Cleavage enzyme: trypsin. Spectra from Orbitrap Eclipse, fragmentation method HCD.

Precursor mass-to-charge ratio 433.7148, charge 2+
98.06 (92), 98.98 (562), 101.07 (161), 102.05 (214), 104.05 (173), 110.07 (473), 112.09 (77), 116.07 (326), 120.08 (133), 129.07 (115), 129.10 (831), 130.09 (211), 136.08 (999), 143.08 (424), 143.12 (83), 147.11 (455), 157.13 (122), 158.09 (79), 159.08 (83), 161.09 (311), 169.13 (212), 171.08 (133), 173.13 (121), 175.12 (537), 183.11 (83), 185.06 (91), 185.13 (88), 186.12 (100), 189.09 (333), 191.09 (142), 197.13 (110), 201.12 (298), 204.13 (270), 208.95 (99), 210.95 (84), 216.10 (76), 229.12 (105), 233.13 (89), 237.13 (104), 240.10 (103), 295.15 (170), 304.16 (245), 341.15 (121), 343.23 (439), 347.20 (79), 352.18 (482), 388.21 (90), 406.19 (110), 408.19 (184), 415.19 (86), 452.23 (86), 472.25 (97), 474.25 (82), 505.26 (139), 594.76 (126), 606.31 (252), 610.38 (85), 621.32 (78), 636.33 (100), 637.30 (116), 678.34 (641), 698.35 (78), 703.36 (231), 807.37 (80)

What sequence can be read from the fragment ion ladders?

Precursor (2+) at m/z 433.7148: neutral mass 865.415 Da.

y series | from C-terminus | start H2O + H+ (19.018):
y1 147.11: +128.09 = K
y2 204.13: +57.02 = G
y4 406.19: +202.06 = a mass that would fit A + M, or D + S
y5 505.26: +99.07 = V
y6 606.31: +101.05 = T
y7 703.36: +97.05 = P
How far from the last y ion to MH+? 163.06 = Y

These steps get as far as YPTV[gap 202.06]GK, leaving the gaps open.

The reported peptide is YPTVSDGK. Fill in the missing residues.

202.06: SD, 202.059 by calculation
Peptide mass: 865.418 Da (calculated).

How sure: 99%
Annotated peaks: 129.10: y1-H2O, 130.09: y1-NH3, 136.08: imm Y, 147.11: y1, 186.12: y2-H2O, 204.13: y2, 233.13: a2, 295.15: y6-NH3++, 352.18: y7++, 406.19: y4, 505.26: y5, 606.31: y6, 703.36: y7